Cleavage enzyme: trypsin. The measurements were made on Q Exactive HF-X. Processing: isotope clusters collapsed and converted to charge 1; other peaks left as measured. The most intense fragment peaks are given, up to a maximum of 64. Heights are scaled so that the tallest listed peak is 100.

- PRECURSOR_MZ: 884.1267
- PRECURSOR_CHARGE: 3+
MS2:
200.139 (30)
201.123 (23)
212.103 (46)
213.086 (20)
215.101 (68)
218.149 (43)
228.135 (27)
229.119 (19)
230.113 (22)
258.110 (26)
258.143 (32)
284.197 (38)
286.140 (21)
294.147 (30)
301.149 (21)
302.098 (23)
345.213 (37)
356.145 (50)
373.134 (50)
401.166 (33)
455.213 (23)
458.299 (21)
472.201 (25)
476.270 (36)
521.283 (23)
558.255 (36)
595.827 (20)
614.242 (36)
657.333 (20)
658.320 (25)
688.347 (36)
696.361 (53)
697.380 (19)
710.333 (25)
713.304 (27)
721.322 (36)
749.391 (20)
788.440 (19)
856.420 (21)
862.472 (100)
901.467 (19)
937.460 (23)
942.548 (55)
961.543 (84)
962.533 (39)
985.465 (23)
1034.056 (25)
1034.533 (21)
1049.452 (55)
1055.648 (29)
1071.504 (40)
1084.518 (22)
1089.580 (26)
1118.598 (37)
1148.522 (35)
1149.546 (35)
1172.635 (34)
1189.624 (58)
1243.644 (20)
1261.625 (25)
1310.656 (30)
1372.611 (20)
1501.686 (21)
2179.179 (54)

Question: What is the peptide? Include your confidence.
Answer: NGVHIIDLVQTAQLVEQAYTYM[Oxidation]K (firm)

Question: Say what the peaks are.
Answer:
ion	m/z
b_8+	862.472
b_9+	961.543
y_8+	1049.452
y_4+	558.255
y_5+	721.322
y_9+	1148.522
b_11-H2O+	1172.635
y_2+	294.147
b_5+	521.283
y_8-CH4SO+	985.465
y_9-CH4SO+	1084.518
y_7-CH4SO+	856.420
int(QTA)	301.149
b_11++	595.827
b_7+	749.391

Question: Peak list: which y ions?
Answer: y2, y4, y5, y8 and y9.

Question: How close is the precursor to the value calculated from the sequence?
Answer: The theoretical m/z is 884.1230, which gives an error of +4.2 ppm.

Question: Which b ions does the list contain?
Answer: b5, b7, b8, b9 and b11.